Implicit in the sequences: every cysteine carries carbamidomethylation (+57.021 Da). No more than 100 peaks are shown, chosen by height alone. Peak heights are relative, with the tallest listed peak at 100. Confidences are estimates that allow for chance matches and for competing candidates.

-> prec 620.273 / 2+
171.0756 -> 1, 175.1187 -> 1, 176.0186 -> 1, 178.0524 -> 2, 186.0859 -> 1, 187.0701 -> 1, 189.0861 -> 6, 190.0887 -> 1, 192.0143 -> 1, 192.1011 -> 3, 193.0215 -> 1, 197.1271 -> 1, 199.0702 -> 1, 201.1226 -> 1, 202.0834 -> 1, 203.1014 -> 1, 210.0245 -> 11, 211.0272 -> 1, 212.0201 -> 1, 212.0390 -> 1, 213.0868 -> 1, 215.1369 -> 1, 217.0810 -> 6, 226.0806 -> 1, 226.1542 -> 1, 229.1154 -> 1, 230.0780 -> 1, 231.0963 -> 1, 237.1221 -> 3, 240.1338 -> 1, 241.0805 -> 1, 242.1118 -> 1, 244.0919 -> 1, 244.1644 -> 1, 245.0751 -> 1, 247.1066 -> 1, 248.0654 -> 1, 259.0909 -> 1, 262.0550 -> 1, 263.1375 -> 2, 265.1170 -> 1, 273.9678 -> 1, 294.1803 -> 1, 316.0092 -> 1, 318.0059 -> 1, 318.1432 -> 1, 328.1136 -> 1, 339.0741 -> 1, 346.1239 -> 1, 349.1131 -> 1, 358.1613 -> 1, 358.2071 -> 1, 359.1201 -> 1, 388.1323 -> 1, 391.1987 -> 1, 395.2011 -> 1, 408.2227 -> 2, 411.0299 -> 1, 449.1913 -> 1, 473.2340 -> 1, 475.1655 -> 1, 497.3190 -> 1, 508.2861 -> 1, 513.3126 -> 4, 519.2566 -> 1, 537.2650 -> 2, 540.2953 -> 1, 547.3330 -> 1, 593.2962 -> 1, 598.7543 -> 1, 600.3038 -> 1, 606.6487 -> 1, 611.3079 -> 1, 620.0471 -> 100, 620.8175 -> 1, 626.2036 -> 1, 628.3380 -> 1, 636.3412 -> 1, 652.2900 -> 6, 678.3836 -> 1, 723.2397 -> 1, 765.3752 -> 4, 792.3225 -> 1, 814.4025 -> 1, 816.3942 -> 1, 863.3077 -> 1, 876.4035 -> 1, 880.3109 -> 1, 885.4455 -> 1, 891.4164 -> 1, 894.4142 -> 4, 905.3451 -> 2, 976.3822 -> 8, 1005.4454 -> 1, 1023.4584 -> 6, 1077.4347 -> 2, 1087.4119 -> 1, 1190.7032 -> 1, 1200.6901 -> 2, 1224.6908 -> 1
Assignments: 294.1803 [y2 +FK], 408.2227 [y3 +N], 537.2650 [y4 +E], 652.2900 [y5 +D], 765.3752 [y6 +I], 894.4142 [y7 +E], 1023.4584 [y8 +E], 217.0810 [b2 +SE], 346.1239 [b3 +E], 475.1655 [b4 +E], 391.1987 [y3-NH3], 519.2566 [y4-H2O], 876.4035 [y7-H2O], 1005.4454 [y8-H2O], 199.0702 [b2-H2O], 328.1136 [b3-H2O], 189.0861 [a2], 358.1613 [int. EID], 359.1201 [int. DEN], 388.1323 [int. EEE], 190.0887 [a2 isotope]
Candidates, best first:
1. SEEEIDENFK (near certain, 99%)
Molecular formula: C52H78N12O23
Intensity explained: 19%
From protein: Calpain-1 catalytic subunit (CAPN1, P07384)
Location: 539-548
Measured neutral mass: 1238.531 Da
Peptide ends: one end was not made by the enzyme
Order taken from the database: S1-E2, F9-K10

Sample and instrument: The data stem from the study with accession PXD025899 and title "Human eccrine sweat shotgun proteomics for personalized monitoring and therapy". The sample analysed here came from Homo sapiens. Recorded for this sample: material: eccrine sweat; clinical group: healthy. Protein cleavage by trypsin. Recorded on Q Exactive Plus. Fragments with a clear isotope pattern were recalculated as singly charged ions.